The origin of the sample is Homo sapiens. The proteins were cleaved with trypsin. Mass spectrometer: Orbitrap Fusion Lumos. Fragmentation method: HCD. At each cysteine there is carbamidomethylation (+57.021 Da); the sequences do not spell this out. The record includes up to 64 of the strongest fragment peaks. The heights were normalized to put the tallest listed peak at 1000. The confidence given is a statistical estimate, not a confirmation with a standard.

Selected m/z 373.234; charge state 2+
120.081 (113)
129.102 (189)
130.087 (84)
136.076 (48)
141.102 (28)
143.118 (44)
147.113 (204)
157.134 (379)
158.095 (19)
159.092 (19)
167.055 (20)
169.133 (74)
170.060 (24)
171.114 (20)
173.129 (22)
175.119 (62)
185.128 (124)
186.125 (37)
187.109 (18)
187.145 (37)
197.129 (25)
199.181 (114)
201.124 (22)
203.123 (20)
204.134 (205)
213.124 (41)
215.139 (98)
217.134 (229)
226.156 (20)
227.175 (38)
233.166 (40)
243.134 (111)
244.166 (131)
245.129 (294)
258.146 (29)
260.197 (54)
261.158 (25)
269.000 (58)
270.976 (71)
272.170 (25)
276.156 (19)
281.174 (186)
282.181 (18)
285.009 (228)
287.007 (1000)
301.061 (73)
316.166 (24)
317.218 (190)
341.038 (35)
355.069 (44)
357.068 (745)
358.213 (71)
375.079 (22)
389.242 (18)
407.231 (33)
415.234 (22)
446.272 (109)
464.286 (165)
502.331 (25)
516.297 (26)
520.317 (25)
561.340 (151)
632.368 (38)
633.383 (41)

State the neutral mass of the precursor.
744.453 Da, i.e. (m/z − 1.00728) × 2.

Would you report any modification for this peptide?
No modifications to list.

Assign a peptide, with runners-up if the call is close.
LAPFLGK (confidence 99%)

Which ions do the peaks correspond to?
157.134 a(2), 204.134 y(2), 147.113 y(1), 317.218 y(3), 129.102 y(1)-H2O, 281.174 y(5)^2, 464.286 y(4), 561.340 y(5), 185.128 b(2), 120.081 F immonium, 130.087 y(1)-NH3, 358.213 internal PFL, 186.125 y(2)-H2O, 316.166 internal APF, 415.234 internal PFLG, 187.109 y(2)-NH3, 282.181 b(3)

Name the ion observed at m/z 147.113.
The ion observed at m/z 147.113 is y(1). It represents the last residue (K), charge 1+.

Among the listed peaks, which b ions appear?
b2 and b3.